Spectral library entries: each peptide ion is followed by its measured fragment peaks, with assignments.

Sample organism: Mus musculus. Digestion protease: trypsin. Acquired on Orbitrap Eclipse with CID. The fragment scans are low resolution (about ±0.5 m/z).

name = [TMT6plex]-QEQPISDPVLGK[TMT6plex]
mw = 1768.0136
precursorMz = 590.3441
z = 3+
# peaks
359.1(5)|371.9(15) y5++|
376.3(13) y1|413.3(5)|
414.1(3)|433.3(64) y2|
433.8(4)|434.4(10)|
456.6(3)|473.0(5) y7++|
514.4(3) b7++|546.4(18) y3|
547.3(6) y3 isotope|562.8(12) b8++|
563.5(4)|569.2(5)|
570.4(5)|572.4(4)|
576.0(5)|579.0(5)|
581.4(6)|584.3(3)|
612.6(35) b9++|615.3(7) b3|
669.2(100) b10++|697.3(6)|
697.8(5)|712.3(4) b4|
722.5(3)|741.4(4)|
742.5(4) y5|743.4(4)|
806.8(4)|807.7(7)|
822.4(8)|825.4(4) b5|
1024.6(4)|1025.6(3)|
1027.5(8) b7|1028.4(6) b7 isotope
Confidence: very strong, 99%

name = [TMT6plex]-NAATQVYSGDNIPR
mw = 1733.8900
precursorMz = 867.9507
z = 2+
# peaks
344.2(19) b1|415.3(23) b2|
486.3(26) b3|499.3(100) y4|
500.3(25) y4 isotope|587.2(17) b4|
671.6(14) y6|700.5(34)|
707.5(31)|715.4(32) b5|
758.4(15) y7|814.5(46) b6|
815.5(20) b6 isotope|845.9(20)|
850.5(22)|859.2(38) prec-H2O++|
860.0(39)|921.4(31) y8|
922.4(24)|977.5(18) b7|
1020.5(17) y9|1021.5(15)|
1148.6(18) y10|1149.6(15) y10 isotope|
1189.8(12)|1236.7(78) b10|
1237.6(68) b10 isotope|1249.7(21) y11|
1250.7(27)|1320.8(20) y12|
1321.8(27)|1350.7(12) b11|
1391.7(15) y13|1392.6(19)|
1463.8(18) b12|1464.8(23)|
1578.8(23)|1579.8(25)|
1580.9(24)|1581.9(13)
Confidence: very strong, 99%

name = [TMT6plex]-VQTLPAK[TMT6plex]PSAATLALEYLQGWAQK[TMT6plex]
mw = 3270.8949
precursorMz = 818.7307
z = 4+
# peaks
376.3(21) y1|504.3(29) y2|
505.2(5) y2 isotope|575.3(29) y3|
576.3(8) y3 isotope|599.0(19) b7++|
599.7(6)|603.4(12)|
641.2(13)|671.3(9) b4|
684.3(31)|709.1(7)|
738.6(52)|761.4(21) y4|
762.3(14)|776.0(13)|
776.6(16)|800.6(11)|
801.3(12) y5-NH3|809.7(7)|
838.0(100)|869.0(7) b13++|
890.8(9)|900.2(20)|
905.0(16) b14++|923.8(43)|
946.5(9) y6 or y15++|947.6(5)|
961.0(8)|961.6(11) b15++|
966.5(5)|981.9(6) y23+++|
1025.6(19) b16++|1026.3(16)|
1107.0(7) b17++|1107.7(13)|
1164.2(20)|1228.2(7) b19++|
1256.6(23) b20++|1261.5(9)
Confidence: very strong, 99%

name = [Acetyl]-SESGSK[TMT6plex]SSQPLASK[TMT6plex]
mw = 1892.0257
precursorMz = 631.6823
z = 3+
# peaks
248.2(8)|372.7(23) y5++|
373.3(12)|376.3(11) y1|
437.2(8) y6++|463.3(14) y2|
467.8(10) b7++|473.3(7)|
502.7(11)|511.1(7)|
519.6(19)|530.3(8)|
534.3(12) y3|562.6(8)|
566.9(100)|574.1(13)|
575.5(23) b9++|588.3(29)|
595.2(37)|599.8(8)|
601.0(9)|610.2(22)|
614.2(14)|619.9(15)|
620.7(12)|622.9(26)|
623.8(8)|680.6(15) b11++|
716.3(28) b12++|717.4(8)|
744.5(35) y5|745.4(9) y5 isotope|
746.1(8)|755.6(37)|
759.4(8) b13++|760.1(11)|
790.6(11)|793.2(23)|
892.0(7)|1149.6(11) b9
Confidence: very strong, 99%